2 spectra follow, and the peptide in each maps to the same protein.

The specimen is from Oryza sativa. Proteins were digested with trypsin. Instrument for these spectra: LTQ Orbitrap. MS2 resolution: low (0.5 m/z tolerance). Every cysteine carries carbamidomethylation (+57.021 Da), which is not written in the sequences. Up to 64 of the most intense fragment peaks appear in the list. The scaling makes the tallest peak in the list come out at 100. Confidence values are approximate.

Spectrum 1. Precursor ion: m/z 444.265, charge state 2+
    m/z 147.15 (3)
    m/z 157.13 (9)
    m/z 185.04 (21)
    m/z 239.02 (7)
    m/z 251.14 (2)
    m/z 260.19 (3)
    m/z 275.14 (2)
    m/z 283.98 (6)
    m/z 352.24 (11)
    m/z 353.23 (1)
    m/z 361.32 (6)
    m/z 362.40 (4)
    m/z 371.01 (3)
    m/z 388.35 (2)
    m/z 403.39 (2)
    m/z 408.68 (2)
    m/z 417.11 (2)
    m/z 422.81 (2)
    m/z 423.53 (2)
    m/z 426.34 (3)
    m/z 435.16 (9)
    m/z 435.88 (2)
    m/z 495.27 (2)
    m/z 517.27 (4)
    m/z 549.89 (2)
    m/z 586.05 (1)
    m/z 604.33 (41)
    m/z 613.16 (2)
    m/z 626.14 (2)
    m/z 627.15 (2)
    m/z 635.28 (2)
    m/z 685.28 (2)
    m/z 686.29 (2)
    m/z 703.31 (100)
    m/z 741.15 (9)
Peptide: ALVSELQK
Conf.: 99%
Ions assigned:
    m/z 147.15 (3) <y1>
    m/z 157.13 (9) <a2>
    m/z 185.04 (21) <b2>
    m/z 239.02 (7) <none>
    m/z 251.14 (2) <none>
    m/z 260.19 (3) <none>
    m/z 275.14 (2) <y2>
    m/z 283.98 (6) <b3>
    m/z 352.24 (11) <y6++>
    m/z 353.23 (1) <none>
    m/z 361.32 (6) <none>
    m/z 362.40 (4) <none>
    m/z 371.01 (3) <none>
    m/z 388.35 (2) <none>
    m/z 403.39 (2) <none>
    m/z 408.68 (2) <y7++>
    m/z 417.11 (2) <none>
    m/z 422.81 (2) <none>
    m/z 423.53 (2) <none>
    m/z 426.34 (3) <none>
    m/z 435.16 (9) <p-H2O++>
    m/z 435.88 (2) <none>
    m/z 495.27 (2) <none>
    m/z 517.27 (4) <y4>
    m/z 549.89 (2) <none>
    m/z 586.05 (1) <none>
    m/z 604.33 (41) <y5>
    m/z 613.16 (2) <b6>
    m/z 626.14 (2) <none>
    m/z 627.15 (2) <none>
    m/z 635.28 (2) <none>
    m/z 685.28 (2) <none>
    m/z 686.29 (2) <y6-NH3>
    m/z 703.31 (100) <y6>
    m/z 741.15 (9) <b7>

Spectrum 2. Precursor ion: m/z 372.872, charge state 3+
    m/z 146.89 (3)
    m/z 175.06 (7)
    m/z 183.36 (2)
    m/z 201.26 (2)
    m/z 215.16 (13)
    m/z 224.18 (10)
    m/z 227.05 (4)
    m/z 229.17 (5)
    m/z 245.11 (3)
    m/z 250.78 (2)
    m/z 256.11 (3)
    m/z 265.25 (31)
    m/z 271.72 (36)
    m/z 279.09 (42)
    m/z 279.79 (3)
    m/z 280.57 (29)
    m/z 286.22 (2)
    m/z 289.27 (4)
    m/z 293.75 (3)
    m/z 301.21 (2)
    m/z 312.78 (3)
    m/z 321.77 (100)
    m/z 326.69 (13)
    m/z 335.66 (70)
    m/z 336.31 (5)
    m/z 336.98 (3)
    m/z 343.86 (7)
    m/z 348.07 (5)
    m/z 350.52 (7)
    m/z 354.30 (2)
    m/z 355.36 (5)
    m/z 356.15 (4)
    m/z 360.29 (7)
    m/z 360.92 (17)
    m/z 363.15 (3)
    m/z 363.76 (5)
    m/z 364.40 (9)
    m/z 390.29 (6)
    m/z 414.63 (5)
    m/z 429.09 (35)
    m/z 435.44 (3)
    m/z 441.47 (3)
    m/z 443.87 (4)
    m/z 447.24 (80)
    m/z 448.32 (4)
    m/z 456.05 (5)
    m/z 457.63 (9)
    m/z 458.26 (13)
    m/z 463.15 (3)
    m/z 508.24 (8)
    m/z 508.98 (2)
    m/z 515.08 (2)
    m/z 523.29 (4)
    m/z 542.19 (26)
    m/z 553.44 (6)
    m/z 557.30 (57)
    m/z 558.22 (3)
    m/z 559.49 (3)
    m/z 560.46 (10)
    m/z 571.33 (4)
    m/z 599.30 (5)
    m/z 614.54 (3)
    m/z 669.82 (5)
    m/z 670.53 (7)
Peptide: ADRDVLGTAAK
Conf.: 99%
Ions assigned:
    m/z 146.89 (3) <none>
    m/z 175.06 (7) <none>
    m/z 183.36 (2) <none>
    m/z 201.26 (2) <none>
    m/z 215.16 (13) <y5-H2O++>
    m/z 224.18 (10) <y5++>
    m/z 227.05 (4) <none>
    m/z 229.17 (5) <none>
    m/z 245.11 (3) <none>
    m/z 250.78 (2) <none>
    m/z 256.11 (3) <none>
    m/z 265.25 (31) <none>
    m/z 271.72 (36) <none>
    m/z 279.09 (42) <b5++>
    m/z 279.79 (3) <none>
    m/z 280.57 (29) <y6++>
    m/z 286.22 (2) <none>
    m/z 289.27 (4) <y3>
    m/z 293.75 (3) <none>
    m/z 301.21 (2) <none>
    m/z 312.78 (3) <none>
    m/z 321.77 (100) <none>
    m/z 326.69 (13) <b6-H2O++>
    m/z 335.66 (70) <b6++>
    m/z 336.31 (5) <none>
    m/z 336.98 (3) <none>
    m/z 343.86 (7) <none>
    m/z 348.07 (5) <none>
    m/z 350.52 (7) <none>
    m/z 354.30 (2) <none>
    m/z 355.36 (5) <none>
    m/z 356.15 (4) <none>
    m/z 360.29 (7) <none>
    m/z 360.92 (17) <none>
    m/z 363.15 (3) <none>
    m/z 363.76 (5) <none>
    m/z 364.40 (9) <b7++>
    m/z 390.29 (6) <y4>
    m/z 414.63 (5) <none>
    m/z 429.09 (35) <none>
    m/z 435.44 (3) <none>
    m/z 441.47 (3) <none>
    m/z 443.87 (4) <none>
    m/z 447.24 (80) <y5>
    m/z 448.32 (4) <y5 isotope>
    m/z 456.05 (5) <none>
    m/z 457.63 (9) <none>
    m/z 458.26 (13) <b4>
    m/z 463.15 (3) <none>
    m/z 508.24 (8) <none>
    m/z 508.98 (2) <none>
    m/z 515.08 (2) <none>
    m/z 523.29 (4) <y10++>
    m/z 542.19 (26) <none>
    m/z 553.44 (6) <none>
    m/z 557.30 (57) <b5>
    m/z 558.22 (3) <b5 isotope>
    m/z 559.49 (3) <none>
    m/z 560.46 (10) <y6>
    m/z 571.33 (4) <none>
    m/z 599.30 (5) <none>
    m/z 614.54 (3) <none>
    m/z 669.82 (5) <none>
    m/z 670.53 (7) <none>

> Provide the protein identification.
Os02g0102900 protein (Os02g0102900, B9F1P3).

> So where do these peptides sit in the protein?
ALVSELQK (178-185), ADRDVLGTAAK (363-373).

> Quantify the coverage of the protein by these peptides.
The covered part amounts to 19 of 598 residues (3%).